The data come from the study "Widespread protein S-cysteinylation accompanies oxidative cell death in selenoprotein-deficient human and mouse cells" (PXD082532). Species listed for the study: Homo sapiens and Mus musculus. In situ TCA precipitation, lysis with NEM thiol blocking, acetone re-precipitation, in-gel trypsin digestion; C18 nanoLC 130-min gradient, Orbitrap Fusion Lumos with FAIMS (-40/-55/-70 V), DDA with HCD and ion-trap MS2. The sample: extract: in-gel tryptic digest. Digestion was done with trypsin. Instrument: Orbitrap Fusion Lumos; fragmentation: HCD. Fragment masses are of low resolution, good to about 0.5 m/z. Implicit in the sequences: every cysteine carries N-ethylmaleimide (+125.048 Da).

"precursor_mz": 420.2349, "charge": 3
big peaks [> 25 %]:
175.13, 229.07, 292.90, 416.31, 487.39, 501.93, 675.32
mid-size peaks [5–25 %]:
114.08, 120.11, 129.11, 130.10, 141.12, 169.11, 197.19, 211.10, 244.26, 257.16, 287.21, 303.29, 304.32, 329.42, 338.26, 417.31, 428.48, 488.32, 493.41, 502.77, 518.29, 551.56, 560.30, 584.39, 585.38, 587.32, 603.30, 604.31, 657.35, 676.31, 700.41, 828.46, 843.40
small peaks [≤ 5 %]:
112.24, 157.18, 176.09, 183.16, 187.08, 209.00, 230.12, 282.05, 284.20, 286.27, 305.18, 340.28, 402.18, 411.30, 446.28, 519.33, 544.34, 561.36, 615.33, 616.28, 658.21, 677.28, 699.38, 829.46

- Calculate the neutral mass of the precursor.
  It comes to 1257.683 Da, via (m/z − 1.00728) × 3.

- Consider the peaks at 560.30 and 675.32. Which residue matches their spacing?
  That is a gap of 115.02, so it matches aspartate (D) (residue mass 115.03).

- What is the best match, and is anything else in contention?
  [Acetyl]-DVFRDPALKR
Estimated probability: 0.85
Alternatives: other 0.15

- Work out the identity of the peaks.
  * 120.11 = imm F
* 129.11 = b2 2+
* 175.13 = y1
* 229.07 = a2
* 257.16 = b2
* 292.90 = y5 2+
* 303.29 = y2
* 338.26 = b5 2+
* 416.31 = y3
* 417.31 = y3 13C
* 428.48 = y7 2+
* 487.39 = y4
* 488.32 = y4 13C
* 501.93 = y8 2+
* 551.56 = y9 2+
* 560.30 = b4
* 561.36 = b4 13C
* 584.39 = y5
* 657.35 = b5-H2O
* 658.21 = b5-H2O 13C
* 675.32 = b5
* 676.31 = b5 13C
* 699.38 = y6
* 843.40 = b7

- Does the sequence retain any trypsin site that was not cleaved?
  The peptide has 2, after R4 and K9.

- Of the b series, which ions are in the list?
  b2, b4, b5 and b7.